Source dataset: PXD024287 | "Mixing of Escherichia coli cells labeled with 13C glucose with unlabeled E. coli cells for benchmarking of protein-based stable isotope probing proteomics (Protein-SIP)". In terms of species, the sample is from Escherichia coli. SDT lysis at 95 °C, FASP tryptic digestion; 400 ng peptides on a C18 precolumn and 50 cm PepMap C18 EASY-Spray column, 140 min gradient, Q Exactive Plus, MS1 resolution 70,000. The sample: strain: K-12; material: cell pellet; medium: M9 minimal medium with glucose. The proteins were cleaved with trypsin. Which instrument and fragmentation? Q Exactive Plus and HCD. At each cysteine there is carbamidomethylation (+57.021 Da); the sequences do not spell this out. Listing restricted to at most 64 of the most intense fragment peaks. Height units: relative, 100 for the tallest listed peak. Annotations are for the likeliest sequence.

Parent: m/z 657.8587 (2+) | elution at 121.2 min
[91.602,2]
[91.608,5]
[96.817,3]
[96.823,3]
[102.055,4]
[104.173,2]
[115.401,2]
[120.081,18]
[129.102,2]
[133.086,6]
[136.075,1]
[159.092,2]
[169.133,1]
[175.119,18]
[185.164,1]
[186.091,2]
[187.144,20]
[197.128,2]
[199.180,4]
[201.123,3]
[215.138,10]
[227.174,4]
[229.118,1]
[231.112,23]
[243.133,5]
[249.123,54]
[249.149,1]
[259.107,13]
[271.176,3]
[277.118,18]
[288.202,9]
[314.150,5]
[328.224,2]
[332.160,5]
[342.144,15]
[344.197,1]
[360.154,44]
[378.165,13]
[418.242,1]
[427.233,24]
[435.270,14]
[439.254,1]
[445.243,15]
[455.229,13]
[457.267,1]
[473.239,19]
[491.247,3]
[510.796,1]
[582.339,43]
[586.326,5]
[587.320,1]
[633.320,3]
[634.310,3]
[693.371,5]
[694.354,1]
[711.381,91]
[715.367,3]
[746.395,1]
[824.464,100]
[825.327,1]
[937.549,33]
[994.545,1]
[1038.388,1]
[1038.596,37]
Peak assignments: y1 +R at 175.119; y2 +L at 288.202; y3 +F at 435.270; y4 +F at 582.339; y5 +E at 711.381; y6 +L at 824.464; y7 +L at 937.549; y8 +T at 1038.596; b2 +EF at 277.118; b3 +T at 378.165; b4 +L at 491.247; y2-17 at 271.176; y3-17 at 418.242; y5-18 at 693.371; y5-17 at 694.354; y8-18^2 at 510.796; b2-18 at 259.107; b3-18 at 360.154; b4-18 at 473.239; b5-18 at 586.326; b6-18 at 715.367; a1 at 102.055; a2 at 249.123; TL-28 internal at 187.144; TL-18 internal at 197.128; LL-28 internal at 199.180; TL internal at 215.138; LL internal at 227.174; LE internal at 243.133; TLL internal at 328.224; TLLE internal at 457.267; imm. F at 120.081
Best match: EFTLLEFFLR
Probability: 99%
Close rivals: -
Elemental formula: C65H95N13O16
Calculated mass: 1313.7020 Da
Explained intensity: 80%
Backbone bonds with an ion: 8 of 9
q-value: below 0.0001
Taxon: Escherichia coli
Observed mass: 1313.703 Da
Order not fixed by the main ion series: E1-F2